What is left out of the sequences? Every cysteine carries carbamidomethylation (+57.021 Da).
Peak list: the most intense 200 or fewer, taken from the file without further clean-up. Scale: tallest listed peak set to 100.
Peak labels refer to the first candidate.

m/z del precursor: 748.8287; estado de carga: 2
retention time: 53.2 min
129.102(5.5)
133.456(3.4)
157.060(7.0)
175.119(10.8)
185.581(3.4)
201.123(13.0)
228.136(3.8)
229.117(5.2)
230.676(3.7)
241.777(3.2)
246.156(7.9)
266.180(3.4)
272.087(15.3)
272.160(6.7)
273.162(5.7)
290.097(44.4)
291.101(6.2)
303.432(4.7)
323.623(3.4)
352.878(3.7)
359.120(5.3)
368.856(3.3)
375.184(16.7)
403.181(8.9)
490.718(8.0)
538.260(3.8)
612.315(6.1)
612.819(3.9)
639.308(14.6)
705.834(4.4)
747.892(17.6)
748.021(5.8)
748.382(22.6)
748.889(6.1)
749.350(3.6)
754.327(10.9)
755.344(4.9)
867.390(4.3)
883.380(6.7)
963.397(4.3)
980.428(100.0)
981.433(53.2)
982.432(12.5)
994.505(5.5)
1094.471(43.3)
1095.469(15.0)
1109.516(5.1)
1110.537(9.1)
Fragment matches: 175.119 y1 | 246.156 y2 | 538.260 y4 | 639.308 y5 | 754.327 y6 | 883.380 y7 | 980.428 y8 | 490.718 y8++ | 1094.471 y9 | 290.097 b3 | 403.181 b4 | 963.397 y8-NH3 | 157.060 b2-H2O | 272.087 b3-H2O | 375.184 a4 | 201.123 int DI-CO | 229.117 int DI | 291.101 b3 iso1 | 981.433 y8 iso1 | 982.432 y8 iso2 | 1095.469 y9 iso1
Leading candidate: SSDINPEDTYEAR (prob. 99%)
Mods: none; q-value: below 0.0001; Protein: Uncharacterized protein (BATR1942_17670, A0ABN3ZE94); Protein's organism: Bacillus atrophaeus; Measured neutral mass: 1495.643 Da

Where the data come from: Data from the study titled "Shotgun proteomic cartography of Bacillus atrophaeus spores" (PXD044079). Species: Bacillus atrophaeus ATCC 9372. Sample conditions: strain: ATCC 9372; material: spores; extract: SDS-PAGE single band, trypsin digest. Enzymatic digestion was performed using trypsin. Mass spectrometer used: Q Exactive HF.